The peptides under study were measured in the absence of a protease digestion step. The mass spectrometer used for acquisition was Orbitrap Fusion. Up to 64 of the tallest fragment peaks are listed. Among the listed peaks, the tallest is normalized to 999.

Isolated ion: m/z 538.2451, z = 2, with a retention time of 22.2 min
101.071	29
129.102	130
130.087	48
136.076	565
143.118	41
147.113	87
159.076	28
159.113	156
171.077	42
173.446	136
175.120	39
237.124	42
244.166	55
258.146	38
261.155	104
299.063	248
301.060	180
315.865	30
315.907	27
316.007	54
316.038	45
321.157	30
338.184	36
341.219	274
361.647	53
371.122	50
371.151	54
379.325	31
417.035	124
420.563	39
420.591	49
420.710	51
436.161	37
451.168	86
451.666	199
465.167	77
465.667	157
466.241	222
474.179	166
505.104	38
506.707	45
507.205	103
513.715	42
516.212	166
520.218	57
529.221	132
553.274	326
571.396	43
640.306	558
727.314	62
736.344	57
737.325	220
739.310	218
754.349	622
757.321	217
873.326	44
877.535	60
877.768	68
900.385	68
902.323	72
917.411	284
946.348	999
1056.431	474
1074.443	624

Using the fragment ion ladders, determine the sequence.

With a charge of 2+, the precursor at m/z 538.2451 amounts to 1074.476 Da as a neutral molecule.

The y ladder begins at 19.018 (water plus a proton) and is read from the C-terminus:
y1 175.120: +156.102 = R
y2 338.184: +163.064 = Y
y? 466.241: +128.057 = maybe Q, or A + G; order not shown
y? 553.274: +87.033 = S
y? 640.306: +87.032 = S
y? 754.349: +114.043 = N
y? 917.411: +163.062 = Y
Whole peptide (MH+) minus the last y ion: 158.07 = maybe A + S, or G + T; order not shown

Result: [158.07]YNSS[128.057]YR, incomplete where a mass is shown.

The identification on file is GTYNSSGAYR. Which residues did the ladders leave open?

158.07: GT, 158.069 by calculation
128.057: GA, 128.059 by calculation
Its calculated mass is 1074.473 Da, and the precursor gives 1074.476.

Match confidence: 0.99
Interpreted peaks: Y immonium (136.076), b2 (159.076), y1 (175.120), y2-17 (321.157), y2 (338.184), y4 (466.241), y5 (553.274), y6 (640.306), y7-18 (736.344), y7-17 (737.325), y7 (754.349), y8-17 (900.385), y8 (917.411)